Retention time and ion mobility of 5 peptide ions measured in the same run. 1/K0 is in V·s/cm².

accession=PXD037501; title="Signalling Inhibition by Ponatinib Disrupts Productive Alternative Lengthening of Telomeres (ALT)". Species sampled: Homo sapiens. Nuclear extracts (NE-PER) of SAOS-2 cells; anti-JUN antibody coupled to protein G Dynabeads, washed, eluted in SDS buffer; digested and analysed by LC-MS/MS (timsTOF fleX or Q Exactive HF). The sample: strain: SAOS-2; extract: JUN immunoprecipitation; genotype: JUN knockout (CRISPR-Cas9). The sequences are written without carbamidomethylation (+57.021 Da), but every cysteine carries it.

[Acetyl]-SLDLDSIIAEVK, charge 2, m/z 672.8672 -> 1/K0 0.951, RT 85.2 min
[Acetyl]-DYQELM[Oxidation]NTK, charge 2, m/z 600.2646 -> 1/K0 0.860, RT 27.1 min
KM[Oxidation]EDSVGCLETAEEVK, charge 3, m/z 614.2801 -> 1/K0 0.769, RT 28.9 min
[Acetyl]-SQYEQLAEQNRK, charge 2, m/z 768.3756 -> 1/K0 1.000, RT 22.8 min
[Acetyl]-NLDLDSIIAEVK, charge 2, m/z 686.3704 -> 1/K0 0.961, RT 85.2 min